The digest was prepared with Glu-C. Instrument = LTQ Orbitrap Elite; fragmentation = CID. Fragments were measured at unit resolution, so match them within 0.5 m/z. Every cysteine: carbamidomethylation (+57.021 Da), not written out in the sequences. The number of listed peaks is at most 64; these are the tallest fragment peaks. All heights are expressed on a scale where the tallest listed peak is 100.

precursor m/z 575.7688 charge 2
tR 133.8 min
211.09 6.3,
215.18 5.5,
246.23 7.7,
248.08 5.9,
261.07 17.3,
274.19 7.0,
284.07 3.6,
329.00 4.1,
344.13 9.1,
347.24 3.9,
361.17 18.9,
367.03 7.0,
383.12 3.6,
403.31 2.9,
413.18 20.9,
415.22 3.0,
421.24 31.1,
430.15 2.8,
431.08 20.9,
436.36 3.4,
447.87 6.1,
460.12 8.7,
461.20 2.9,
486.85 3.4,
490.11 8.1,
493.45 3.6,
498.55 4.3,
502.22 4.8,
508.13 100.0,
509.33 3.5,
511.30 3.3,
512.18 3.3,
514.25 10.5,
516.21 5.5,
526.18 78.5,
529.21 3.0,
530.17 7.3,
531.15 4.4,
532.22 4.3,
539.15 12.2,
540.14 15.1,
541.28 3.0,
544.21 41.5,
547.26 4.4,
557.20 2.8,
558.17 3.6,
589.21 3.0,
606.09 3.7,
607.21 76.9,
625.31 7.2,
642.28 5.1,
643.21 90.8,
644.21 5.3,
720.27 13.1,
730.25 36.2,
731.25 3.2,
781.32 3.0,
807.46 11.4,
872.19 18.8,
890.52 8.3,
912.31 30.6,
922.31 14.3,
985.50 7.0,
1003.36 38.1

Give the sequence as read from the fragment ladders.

The precursor m/z of 575.7688 at charge 2+ translates to a neutral mass of 1149.523 Da.

The y-ion series, read from the C-terminus, with a start of 19.018 (water plus a proton):
y2 261.07: +242.05 = possibly E + L/I, or K/Q + N
y3 421.24: +160.17 = C(+57.02)
y4 508.13: +86.89 = S
y5 607.21: +99.08 = V
y6 720.27: +113.06 = L/I
y7 807.46: +87.19 = S
y8 922.31: +114.85 = D
Delta mass, final y ion to intact peptide (MH+): 228.22 = possibly D + L/I, or E + V, or M + P, or N + N

Reading from the N-terminal end, the b series starts at a proton (1.007):
b ion 344.13: +343.12 = a gap, not read here
b ion 431.08: +86.95 = S
b ion 544.21: +113.13 = L/I
b ion 643.21: +99.00 = V
b ion 730.25: +87.04 = S
b ion 890.52: +160.27 = C(+57.02)
b ion 1003.36: +112.84 = L/I
Mass difference, last b ion to MH+ minus H2O: 129.16 = E

That gives [228.22]DSLVSCLE; these steps do not settle the rest. L stands for leucine or isoleucine, which have the same mass.

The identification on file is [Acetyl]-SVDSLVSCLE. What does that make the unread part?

Gap 228.22 -> [Acetyl]-SV (228.111)
Calculated mass 1149.522 Da; observed 1149.523 Da.

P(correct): 0.99
Peak identities:
261.07 y2
421.24 y3
508.13 y4
607.21 y5
720.27 y6
807.46 y7
922.31 y8
344.13 b3
431.08 b4
544.21 b5
643.21 b6
730.25 b7
890.52 b8
1003.36 b9
490.11 y4-H2O
589.21 y5-H2O
211.09 b2-H2O
413.18 b4-H2O
526.18 b5-H2O
625.31 b6-H2O
516.21 a5
509.33 y4 13C
644.21 b6 13C
731.25 b7 13C